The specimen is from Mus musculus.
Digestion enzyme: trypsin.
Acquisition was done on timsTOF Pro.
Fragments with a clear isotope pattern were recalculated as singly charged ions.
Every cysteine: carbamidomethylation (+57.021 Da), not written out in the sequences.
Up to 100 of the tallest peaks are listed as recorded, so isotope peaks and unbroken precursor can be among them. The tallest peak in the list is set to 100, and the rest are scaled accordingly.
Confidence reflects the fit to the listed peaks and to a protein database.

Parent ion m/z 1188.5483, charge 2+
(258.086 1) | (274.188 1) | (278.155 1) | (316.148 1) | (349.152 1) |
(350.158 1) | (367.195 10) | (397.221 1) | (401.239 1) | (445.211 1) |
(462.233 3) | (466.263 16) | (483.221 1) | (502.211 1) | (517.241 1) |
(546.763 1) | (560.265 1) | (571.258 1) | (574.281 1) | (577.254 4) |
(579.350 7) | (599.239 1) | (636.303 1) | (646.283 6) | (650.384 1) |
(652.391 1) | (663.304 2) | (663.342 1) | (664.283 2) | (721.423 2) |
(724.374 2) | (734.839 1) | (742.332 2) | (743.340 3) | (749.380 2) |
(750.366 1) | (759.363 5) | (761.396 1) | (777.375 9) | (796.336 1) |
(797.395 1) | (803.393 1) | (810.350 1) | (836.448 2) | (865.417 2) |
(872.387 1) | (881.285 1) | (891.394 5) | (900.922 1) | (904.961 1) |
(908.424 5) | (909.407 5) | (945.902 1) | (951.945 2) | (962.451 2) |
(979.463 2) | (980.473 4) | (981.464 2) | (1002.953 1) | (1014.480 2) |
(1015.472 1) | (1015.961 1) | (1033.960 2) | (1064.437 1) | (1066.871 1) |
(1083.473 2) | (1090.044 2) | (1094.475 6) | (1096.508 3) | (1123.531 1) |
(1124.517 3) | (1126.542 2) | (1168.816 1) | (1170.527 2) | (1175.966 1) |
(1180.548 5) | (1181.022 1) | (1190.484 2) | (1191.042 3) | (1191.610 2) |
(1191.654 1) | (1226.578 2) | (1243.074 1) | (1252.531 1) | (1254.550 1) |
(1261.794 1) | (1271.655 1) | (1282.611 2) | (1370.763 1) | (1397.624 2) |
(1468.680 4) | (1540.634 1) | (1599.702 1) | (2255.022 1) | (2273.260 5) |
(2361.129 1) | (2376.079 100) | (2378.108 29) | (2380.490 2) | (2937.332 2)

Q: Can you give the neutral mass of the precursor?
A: In daltons, 2375.082, from (m/z − 1.00728) × 2.

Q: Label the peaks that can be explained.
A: 367.195 y3 | 466.263 y4 | 579.350 y5 | 650.384 y6 | 721.423 y7 | 836.448 y8 | 1124.517 y10 | 1282.611 y12 | 1397.624 y13 | 1468.680 y14 | 734.839 y14^2+ | 1599.702 y15 | 1014.480 y19^2+ | 349.152 b3 | 462.233 b4 | 577.254 b5 | 664.283 b6 | 777.375 b7 | 908.424 b8 | 979.463 b9 | 1094.475 b10 | 1252.531 b12 | 1540.634 b14 | 445.211 b4-NH3 | 646.283 b6-H2O | 759.363 b7-H2O | 891.394 b8-NH3 | 749.380 a7 | 2376.079 prec | 316.148 internal IDS

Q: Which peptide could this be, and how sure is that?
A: NAYIDSLMADGTCQDAAIVGYK
ID confidence: secure, 99%
Other candidates: none

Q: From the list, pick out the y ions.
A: y3, y4, y5, y6, y7, y8, y10, y12, y13, y14, y15 and y19.

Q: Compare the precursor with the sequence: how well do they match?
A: The deviation from the calculated m/z of 1188.5460 is +2.0 ppm.

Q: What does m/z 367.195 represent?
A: The signal at m/z 367.195 is annotated y3: the last 3 residues (GYK), charge 1+.